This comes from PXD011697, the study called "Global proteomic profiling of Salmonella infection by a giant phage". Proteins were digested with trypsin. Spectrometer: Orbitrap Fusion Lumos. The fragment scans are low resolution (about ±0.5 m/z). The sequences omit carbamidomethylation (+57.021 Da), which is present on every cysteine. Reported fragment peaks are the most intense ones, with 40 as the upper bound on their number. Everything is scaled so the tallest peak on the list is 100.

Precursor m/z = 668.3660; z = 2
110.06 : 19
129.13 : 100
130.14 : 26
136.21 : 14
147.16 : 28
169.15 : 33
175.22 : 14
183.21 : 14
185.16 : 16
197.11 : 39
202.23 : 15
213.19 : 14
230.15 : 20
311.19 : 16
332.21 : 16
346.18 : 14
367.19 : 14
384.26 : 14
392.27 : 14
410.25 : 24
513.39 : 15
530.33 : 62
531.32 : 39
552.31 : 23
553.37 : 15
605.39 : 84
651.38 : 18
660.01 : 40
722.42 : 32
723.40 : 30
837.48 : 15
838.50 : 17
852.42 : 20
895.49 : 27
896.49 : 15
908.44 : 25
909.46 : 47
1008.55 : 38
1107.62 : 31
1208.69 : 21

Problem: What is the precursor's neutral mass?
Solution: The neutral mass is 1334.717 Da, from (m/z − 1.00728) × 2.

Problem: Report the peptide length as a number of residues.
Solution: Number of residues: 13.

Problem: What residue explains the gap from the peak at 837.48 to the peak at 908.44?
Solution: Difference 70.96, in line with alanine (A) (residue mass 71.04).

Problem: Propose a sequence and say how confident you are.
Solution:
* KTVVADGIGQGYK (prob. 0.99)

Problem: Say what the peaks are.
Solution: y1-H2O at 129.13 | imm. Y at 136.21 | y1 at 147.16 | a2 at 202.23 | b2-NH3 at 213.19 | b2 at 230.15 | b3-H2O at 311.19 | y3 at 367.19 | b4-H2O at 410.25 | y5 at 552.31 | y7 at 722.42 | y8 at 837.48 | y9 at 908.44 | b11-H2O at 1008.55

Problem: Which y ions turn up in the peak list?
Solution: y1, y3, y5, y7, y8 and y9.

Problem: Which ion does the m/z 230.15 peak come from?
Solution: Ion b2 is the peak at m/z 230.15: the first 2 residues (KT), charge 1+.